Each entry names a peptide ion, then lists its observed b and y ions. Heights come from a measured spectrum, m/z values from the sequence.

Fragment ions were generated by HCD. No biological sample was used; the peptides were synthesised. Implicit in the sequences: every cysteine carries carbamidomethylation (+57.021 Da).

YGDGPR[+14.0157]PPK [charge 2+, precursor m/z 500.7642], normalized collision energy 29
MZ:221.092 ab:44 ion:b(2)
MZ:244.166 ab:8 ion:y(2)
MZ:333.208 ab:71 ion:y(6)^2
MZ:336.119 ab:33 ion:b(3)
MZ:341.218 ab:46 ion:y(3)
MZ:379.185 ab:11 ion:b(7)^2
MZ:390.722 ab:26 ion:y(7)^2
MZ:419.233 ab:44 ion:y(8)^2
MZ:427.711 ab:7 ion:b(8)^2
MZ:608.388 ab:36 ion:y(5)
MZ:660.310 ab:31 ion:b(6)
MZ:665.409 ab:95 ion:y(6)
MZ:780.436 ab:55 ion:y(7)
MZ:837.458 ab:100 ion:y(8)

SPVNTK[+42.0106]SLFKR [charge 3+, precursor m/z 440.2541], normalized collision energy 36
MZ:175.119 ab:41 ion:y(1)
MZ:185.092 ab:28 ion:b(2)
MZ:225.645 ab:2 ion:y(3)^2
MZ:282.187 ab:2 ion:y(4)^2
MZ:284.160 ab:4 ion:b(3)
MZ:303.214 ab:17 ion:y(2)
MZ:325.703 ab:3 ion:y(5)^2
MZ:398.203 ab:3 ion:b(4)
MZ:410.756 ab:11 ion:y(6)^2
MZ:450.282 ab:45 ion:y(3)
MZ:461.279 ab:23 ion:y(7)^2
MZ:499.251 ab:3 ion:b(5)
MZ:518.301 ab:23 ion:y(8)^2
MZ:563.366 ab:32 ion:y(4)
MZ:567.835 ab:10 ion:y(9)^2
MZ:616.362 ab:2 ion:y(10)^2
MZ:650.398 ab:100 ion:y(5)
MZ:669.357 ab:2 ion:b(6)
MZ:820.504 ab:37 ion:y(6)
MZ:921.552 ab:26 ion:y(7)
MZ:1035.595 ab:13 ion:y(8)
MZ:1134.663 ab:3 ion:y(9)

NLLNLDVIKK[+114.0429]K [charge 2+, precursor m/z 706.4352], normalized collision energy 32
MZ:228.134 ab:100 ion:b(2)
MZ:341.218 ab:48 ion:b(3)
MZ:389.251 ab:34 ion:y(2)
MZ:517.346 ab:48 ion:y(3)
MZ:536.330 ab:22 ion:y(8)^2
MZ:592.872 ab:46 ion:y(9)^2
MZ:630.430 ab:21 ion:y(4)
MZ:844.525 ab:67 ion:y(6)
MZ:957.609 ab:52 ion:y(7)
MZ:1071.652 ab:58 ion:y(8)
MZ:1184.736 ab:32 ion:y(9)

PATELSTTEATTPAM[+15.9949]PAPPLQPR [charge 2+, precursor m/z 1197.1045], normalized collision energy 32
MZ:169.097 ab:12 ion:b(2)
MZ:175.119 ab:7 ion:y(1)
MZ:270.145 ab:22 ion:b(3)
MZ:272.172 ab:38 ion:y(2)
MZ:399.187 ab:50 ion:b(4)
MZ:400.230 ab:9 ion:y(3)
MZ:512.271 ab:33 ion:b(5)
MZ:599.304 ab:17 ion:b(6)
MZ:610.367 ab:12 ion:y(5)
MZ:700.351 ab:5 ion:b(7)
MZ:707.420 ab:100 ion:y(6)
MZ:778.457 ab:5 ion:y(7)
MZ:801.399 ab:5 ion:b(8)
MZ:875.510 ab:82 ion:y(8)
MZ:930.441 ab:11 ion:b(9)
MZ:1001.479 ab:16 ion:b(10)
MZ:1022.545 ab:8 ion:y(9)
MZ:1093.582 ab:4 ion:y(10)
MZ:1102.526 ab:7 ion:b(11)
MZ:1190.635 ab:66 ion:y(11)
MZ:1203.574 ab:5 ion:b(12)
MZ:1291.683 ab:19 ion:y(12)
MZ:1392.730 ab:22 ion:y(13)
MZ:1463.767 ab:22 ion:y(14)
MZ:1592.810 ab:11 ion:y(15)
MZ:1693.858 ab:8 ion:y(16)
MZ:1794.906 ab:5 ion:y(17)
MZ:1881.938 ab:7 ion:y(18)

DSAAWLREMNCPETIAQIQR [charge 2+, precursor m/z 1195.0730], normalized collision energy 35
MZ:175.119 ab:100 ion:y(1)
MZ:203.066 ab:10 ion:b(2)
MZ:274.103 ab:42 ion:b(3)
MZ:303.178 ab:23 ion:y(2)
MZ:345.140 ab:63 ion:b(4)
MZ:416.262 ab:12 ion:y(3)
MZ:531.220 ab:23 ion:b(5)
MZ:544.320 ab:11 ion:y(4)
MZ:615.357 ab:24 ion:y(5)
MZ:644.304 ab:10 ion:b(6)
MZ:728.441 ab:10 ion:y(6)
MZ:800.405 ab:13 ion:b(7)
MZ:829.489 ab:24 ion:y(7)
MZ:929.448 ab:5 ion:b(8)
MZ:1055.584 ab:28 ion:y(9)
MZ:1060.488 ab:7 ion:b(9)
MZ:1137.560 ab:5 ion:y(19)^2